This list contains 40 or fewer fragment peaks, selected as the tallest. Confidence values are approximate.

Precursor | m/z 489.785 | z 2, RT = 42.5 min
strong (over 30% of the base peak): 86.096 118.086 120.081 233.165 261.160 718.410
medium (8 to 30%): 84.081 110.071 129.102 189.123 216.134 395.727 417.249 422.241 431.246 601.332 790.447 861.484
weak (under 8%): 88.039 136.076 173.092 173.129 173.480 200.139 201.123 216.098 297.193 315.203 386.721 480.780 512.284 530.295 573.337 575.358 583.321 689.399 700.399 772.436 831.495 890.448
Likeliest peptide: FISKVNTAV (very high, 99%)
Formula: C45H75N11O13; Calculated mass: 977.5546 Da; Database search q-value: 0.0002; Organism: Homo sapiens; Measured neutral mass: 977.555 Da
Ion assignments: 118.086 y1; 189.123 y2; 718.410 y7; 831.495 y8; 261.160 b2; 575.358 b5; 689.399 b6; 790.447 b7; 395.727 b7 2+; 861.484 b8; 431.246 b8 2+; 700.399 y7-H2O; 772.436 b7-H2O; 386.721 b7-H2O 2+; 422.241 b8-H2O 2+; 233.165 a2; 480.780 prec-H2O 2+; 173.092 TA internal; 173.129 IS-CO internal; 201.123 IS internal; 216.098 NT internal; 216.134 SK internal; 297.193 SKV-H2O internal; 315.203 SKV internal; 84.081 immonium K-NH3; 86.096 immonium L/I; 120.081 immonium F

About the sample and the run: The biological material was derived from Homo sapiens. Experimental condition: run type: fraction series; strain: SK-N-MC expressing HLA-A*02:01; material: cells; health: Ewing sarcoma; treatment: interferon gamma; dose: 100 IU/mL; time: 24 h; extract: HLA class I peptides (bb7.2 immunoprecipitation); fraction: 4. The peptides were not produced by a protease digestion step. The fragmentation method was HCD, and the measurements were made on Orbitrap Fusion.